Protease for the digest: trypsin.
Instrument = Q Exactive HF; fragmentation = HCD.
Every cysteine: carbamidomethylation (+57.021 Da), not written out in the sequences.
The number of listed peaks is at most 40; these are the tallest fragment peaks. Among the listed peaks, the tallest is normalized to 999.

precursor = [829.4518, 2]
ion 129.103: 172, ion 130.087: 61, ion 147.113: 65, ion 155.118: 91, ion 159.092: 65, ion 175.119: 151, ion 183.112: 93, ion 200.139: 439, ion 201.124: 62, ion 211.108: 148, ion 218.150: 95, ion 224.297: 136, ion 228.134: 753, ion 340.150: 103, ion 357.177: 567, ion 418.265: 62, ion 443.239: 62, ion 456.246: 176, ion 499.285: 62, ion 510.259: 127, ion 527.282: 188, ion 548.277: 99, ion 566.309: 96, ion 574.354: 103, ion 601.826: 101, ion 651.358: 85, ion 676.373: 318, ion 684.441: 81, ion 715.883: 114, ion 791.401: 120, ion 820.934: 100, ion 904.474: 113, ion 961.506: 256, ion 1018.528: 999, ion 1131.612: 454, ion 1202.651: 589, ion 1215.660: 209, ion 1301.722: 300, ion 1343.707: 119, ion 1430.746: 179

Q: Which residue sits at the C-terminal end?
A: Arginine, i.e. R.

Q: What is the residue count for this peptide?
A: A total of 16 residues.

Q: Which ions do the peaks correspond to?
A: {"175.119": "y1", "548.277": "y5", "676.373": "y6", "791.401": "y7", "961.506": "y9", "1018.528": "y10", "1131.612": "y11", "566.309": "y11^2+", "1202.651": "y12", "601.826": "y12^2+", "1301.722": "y13", "651.358": "y13^2+", "715.883": "y14^2+", "228.134": "b2", "357.177": "b3", "456.246": "b4", "527.282": "b5", "211.108": "b2-NH3", "340.150": "b3-NH3", "510.259": "b5-NH3", "200.139": "a2", "499.285": "a5", "820.934": "precursor-NH3^2+"}

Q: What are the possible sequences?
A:
1) NLEVALGGLDKGSQTR (prob. 99%)
Likely also present: KWGAPTITNDGVSIAK [z=2] - y1 147.113, y2 218.150, y4 418.265, b4 443.239, y6 574.354, y9 904.474, y12 1215.660, y14 1343.707